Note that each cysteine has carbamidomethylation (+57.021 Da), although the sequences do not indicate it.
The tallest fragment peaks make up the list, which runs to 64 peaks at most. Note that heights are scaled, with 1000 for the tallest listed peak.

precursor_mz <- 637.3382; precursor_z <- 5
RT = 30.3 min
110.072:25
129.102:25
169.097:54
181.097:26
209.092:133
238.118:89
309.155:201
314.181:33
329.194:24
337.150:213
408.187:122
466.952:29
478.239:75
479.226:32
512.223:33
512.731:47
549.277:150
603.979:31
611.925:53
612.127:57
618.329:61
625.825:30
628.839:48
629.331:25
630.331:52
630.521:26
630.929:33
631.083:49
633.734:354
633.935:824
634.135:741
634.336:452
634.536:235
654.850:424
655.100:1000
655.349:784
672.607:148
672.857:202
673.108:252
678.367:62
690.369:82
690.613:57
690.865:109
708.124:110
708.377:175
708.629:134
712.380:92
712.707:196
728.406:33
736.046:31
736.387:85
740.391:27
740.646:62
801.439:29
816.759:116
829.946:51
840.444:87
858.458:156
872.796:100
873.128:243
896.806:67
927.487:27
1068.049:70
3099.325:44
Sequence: QPGAAAAPAGGKAPGQHGGFVVTVKQERGEGPR (0.90)
PTMs: none
Monoisotopic mass: 3181.6493 Da
Intensity explained: 48%
Backbone bonds with an ion: 12 of 32
Taxon: Homo sapiens
Fragment matches:
110.072 H immonium
209.092 b_2-NH3
314.181 int(AGGK)
329.194 y_3
337.150 b_4-NH3
408.187 b_5-NH3
478.239 b_6-H2O
479.226 b_6-NH3
549.277 b_7-H2O
618.329 y_17³⁺
628.839 y_11²⁺
633.734 parent-H2O⁵⁺
633.935 parent-NH3⁵⁺
634.135 parent-NH3⁵⁺ iso1
634.336 parent-NH3⁵⁺ iso2
634.536 parent-NH3⁵⁺ iso3
678.367 y_12²⁺
712.380 y_20³⁺
736.046 y_21³⁺
801.439 y_14²⁺
816.759 y_24³⁺
829.946 y_15²⁺
840.444 y_25³⁺
858.458 y_16²⁺
872.796 y_26³⁺
873.128 y_26³⁺ iso1
1068.049 y_20²⁺

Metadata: The sample under study is from Homo sapiens. Digest: trypsin. Method used for fragmentation: HCD.